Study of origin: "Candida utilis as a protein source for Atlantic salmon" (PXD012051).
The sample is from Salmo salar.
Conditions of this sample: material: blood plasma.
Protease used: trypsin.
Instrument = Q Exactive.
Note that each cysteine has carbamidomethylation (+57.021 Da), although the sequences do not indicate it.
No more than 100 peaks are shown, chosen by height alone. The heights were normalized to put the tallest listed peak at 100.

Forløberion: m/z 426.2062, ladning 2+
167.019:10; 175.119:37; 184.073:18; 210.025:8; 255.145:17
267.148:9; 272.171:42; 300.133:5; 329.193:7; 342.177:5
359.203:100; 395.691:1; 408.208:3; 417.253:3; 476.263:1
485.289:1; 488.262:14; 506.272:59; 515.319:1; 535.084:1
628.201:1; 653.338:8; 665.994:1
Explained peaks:
- 175.12: y1
- 272.17: y2
- 359.20: y3
- 506.27: y4
- 653.34: y5
- 255.15: y2-NH3
- 342.18: y3-NH3
- 488.26: y4-H2O
Likeliest peptide: [-17.0265]-QSFFSPR
Match confidence: 0.99
Next best: n/a
Monoisotopic mass: 850.3974 Da
Error: +0.6 ppm
Explained intensity: 80%
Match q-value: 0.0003
Neutral mass: 850.398 Da
Order not fixed by the main ion series: Q1-S2